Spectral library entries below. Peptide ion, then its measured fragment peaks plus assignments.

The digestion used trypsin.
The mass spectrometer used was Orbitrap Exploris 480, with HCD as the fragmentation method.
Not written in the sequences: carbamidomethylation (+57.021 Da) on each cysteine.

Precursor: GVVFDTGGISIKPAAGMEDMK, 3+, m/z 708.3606
120.0806 255 Imm-F
129.1021 999 a2
131.1179 105
147.1125 142 y1
157.0970 568 b2
159.0912 126
171.1128 190 int. GI
185.1645 72
211.1437 183
219.1488 252 int. VF-CO
225.1225 74
242.1499 216
247.1429 94 int. VF
256.1653 403 b3
278.1526 255 y2
284.1968 197
285.0866 138
302.1130 305
430.2442 383
564.2942 72
752.8784 146 y15^2
753.8697 107
777.3878 226
802.3909 259
803.3985 378 y16^2
828.4117 275
831.4172 100
860.9155 506 y17^2
907.4637 206
934.4491 706 y18^2
942.4645 130
944.4967 89
949.4103 502 y9
983.9826 205 y19^2
1035.5234 255
1077.5071 181 y10
1127.5830 109
1134.5936 216
1173.6135 74
1277.6207 167 y12
Certainty: 0.90

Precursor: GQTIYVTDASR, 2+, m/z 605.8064
110.0713 221
120.0808 132
129.1022 182
130.0865 68
136.0755 76 Imm-Y
147.1127 160
169.0609 151 b2-NH3
175.1187 264 y1
186.0870 327 b2
187.1436 107
200.1388 84
233.1639 90
258.1438 141
259.1462 160
269.1242 237 b3-H2O
276.1605 127
277.1577 84
287.1346 227 b3
329.1805 64
333.1868 100 y3
337.1854 99
347.1931 106
348.1955 148
382.2085 109 b4-H2O
407.2295 117
447.2647 66
459.2332 105
475.7214 246
476.2599 81
544.2128 72
549.2607 287 y5
587.3024 234
588.2892 167
648.3299 325 y6
804.3657 95
811.3936 999 y7
813.3796 167
924.4803 212 y8
950.4346 134
1025.5250 334 y9
Certainty: 0.99

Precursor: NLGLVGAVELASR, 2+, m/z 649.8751
101.0707 64
120.0808 542
129.1023 95
136.0757 119
143.1174 59 int. LG-CO
147.1129 69
159.0920 62
171.1128 55 int. LG
175.1185 90 y1
183.1128 62
183.1495 52
199.1806 43
200.1391 504 a2
211.1078 46 b2-NH3
211.1427 51
228.1340 593 b2
267.1487 134
285.1554 506 b3
332.1960 52
333.1908 64 y3
370.2457 80 a4
381.2130 47 b4-NH3
398.2394 242 b4
405.2126 67
446.2723 71 y4
469.3127 49 a5
497.3086 52 b5
544.2714 165
575.3153 97 y5
645.3185 129
674.3846 113 y6
680.3737 65
745.4191 126 y7
758.4107 45
802.4406 999 y8
815.3549 65
901.5098 724 y9
974.5306 51
1014.5935 128 y10
1071.6138 548 y11
Certainty: 0.99

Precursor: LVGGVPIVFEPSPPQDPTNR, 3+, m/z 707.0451
101.0709 79 Imm-Q
102.0551 104 Imm-E
120.0806 552 Imm-F
129.1022 90 int. VG-CO
136.0755 259
147.1131 72
157.0972 62 int. VG
175.1187 79 y1
183.1493 110 int. PI-CO
185.0920 113 int. PS
185.1644 316 a2
211.1434 140 int. PI
213.1586 160 b2
214.1191 76 int. VGG
229.1177 70
277.1176 99 int. FE
310.2126 149 int. VPI
313.1865 75 int. VGGV
327.2031 184 b4
398.2756 155 a5
414.2039 92 y7^2
426.2700 115 b5
438.1971 76 int. PPQD
441.2071 68
459.2176 404
462.7291 999 y8^2
478.2294 63
487.2598 401 y4
554.7744 103 y10^2
586.3248 214 int. PIVFE
636.4084 118 b7
735.4801 155 b8
752.3892 66
770.4117 73
781.3918 84
827.3982 350 y7
924.4536 397 y8
1011.5386 110
1108.5354 562 y10
1384.6602 68 y12
Certainty: 0.99

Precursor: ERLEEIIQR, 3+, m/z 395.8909
102.0549 298 a1
104.0527 151
120.0807 298
129.1020 183
136.0752 99
141.1019 212
147.1125 130
159.0762 102
159.0923 93
169.0967 193
175.1186 503 y1
180.1008 107
199.1800 817 int. II-CO
201.1236 145
227.1750 159 int. II
259.0728 107
286.1497 161 b2
288.2023 148
303.1773 542 y2
359.7058 125
381.2231 109 b3-H2O
401.2859 121
416.2606 905 y3
436.2320 132
500.2815 403 a4
510.2682 118 b4-H2O
514.3688 198
528.2764 211 b4
529.3489 341 y4
550.3154 124
564.2795 999
613.3690 125
621.3515 281
629.3263 113 a5
639.3093 130 b5-H2O
643.3939 93
657.3186 714 b5
658.3116 202
677.3654 366
770.4017 181 b6
Certainty: 0.99

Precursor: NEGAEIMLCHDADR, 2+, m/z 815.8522
102.0550 106 Imm-E
129.1024 73
175.1188 322 y1
199.0711 59
216.0975 261 a2
226.0813 136 b2-H2O
244.0923 580 b2
258.1081 95 int. EGA
284.0869 61 b3-NH3
301.1140 390 b3
344.1566 63 y3-NH3
355.0698 95
355.1227 83 b4-NH3
361.1823 212 y3
372.1506 271 b4
397.1335 66
466.1564 61
476.2089 149 y4
484.1684 149 b5-NH3
501.1919 395 b5
586.2786 59
597.2534 88 b6-NH3
613.2684 284 y5
630.3121 64
694.3104 100 y12^2
694.8079 179
728.2936 68 b7-NH3
745.3268 86
763.8293 100
773.2975 642 y6
798.3649 85
807.8419 71
886.3813 632 y7
1017.4212 999 y8
1127.4812 61
1130.5039 481 y9
1259.5548 382 y10
1330.6000 136
1331.5776 73
1387.6029 367 y12
Certainty: 0.99